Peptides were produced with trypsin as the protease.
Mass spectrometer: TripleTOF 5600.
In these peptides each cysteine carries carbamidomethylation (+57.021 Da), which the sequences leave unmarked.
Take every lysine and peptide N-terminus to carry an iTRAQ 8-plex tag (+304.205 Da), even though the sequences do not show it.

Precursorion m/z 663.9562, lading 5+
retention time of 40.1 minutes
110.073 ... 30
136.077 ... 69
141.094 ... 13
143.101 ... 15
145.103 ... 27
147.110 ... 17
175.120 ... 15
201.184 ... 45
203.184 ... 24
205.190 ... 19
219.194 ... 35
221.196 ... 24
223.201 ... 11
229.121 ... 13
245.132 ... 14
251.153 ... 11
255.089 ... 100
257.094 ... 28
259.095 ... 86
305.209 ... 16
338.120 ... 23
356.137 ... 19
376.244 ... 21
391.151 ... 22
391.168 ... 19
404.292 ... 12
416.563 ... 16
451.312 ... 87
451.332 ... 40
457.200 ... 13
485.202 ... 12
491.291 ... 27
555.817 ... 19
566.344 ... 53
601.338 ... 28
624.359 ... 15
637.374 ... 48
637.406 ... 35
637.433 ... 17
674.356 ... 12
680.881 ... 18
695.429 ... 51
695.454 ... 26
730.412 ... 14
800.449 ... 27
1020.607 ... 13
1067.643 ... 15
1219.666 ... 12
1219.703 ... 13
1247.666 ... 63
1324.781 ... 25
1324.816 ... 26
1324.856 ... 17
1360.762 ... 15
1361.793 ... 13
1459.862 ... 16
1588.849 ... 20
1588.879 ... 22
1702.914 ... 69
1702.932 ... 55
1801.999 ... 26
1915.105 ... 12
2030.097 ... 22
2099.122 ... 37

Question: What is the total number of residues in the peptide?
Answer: It contains 21 residues.

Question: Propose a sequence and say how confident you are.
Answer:
#1 KEDEHLVENVLDSAAQEYADK (confidence 99%)

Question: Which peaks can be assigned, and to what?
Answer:
| m/z | ion |
|---|---|
| 451.312 | y1 |
| 566.344 | y2 |
| 637.374 | y3 |
| 800.449 | y4 |
| 491.291 | b3^2+ |
| 555.817 | b4^2+ |
| 1247.666 | b5 |
| 416.563 | b5^3+ |
| 1360.762 | b6 |
| 680.881 | b6^2+ |
| 1459.862 | b7 |
| 730.412 | b7^2+ |
| 1588.879 | b8 |
| 1702.914 | b9 |
| 1801.999 | b10 |
| 601.338 | b10^3+ |
| 1915.105 | b11 |
| 2030.097 | b12 |
| 2099.122 | b13-18 |
| 110.073 | imm. H |
| 136.077 | imm. Y |
| 305.209 | intact tag |

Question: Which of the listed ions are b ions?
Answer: b3, b4, b5, b6, b7, b8, b9, b10, b11 and b12.

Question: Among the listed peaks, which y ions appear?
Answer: y1, y2, y3 and y4.

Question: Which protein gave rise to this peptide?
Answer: V-type proton ATPase subunit E (Ahy_A03g012779, A0A445DU44), residues 136 to 156 (not unique: other genes encoding it, 1).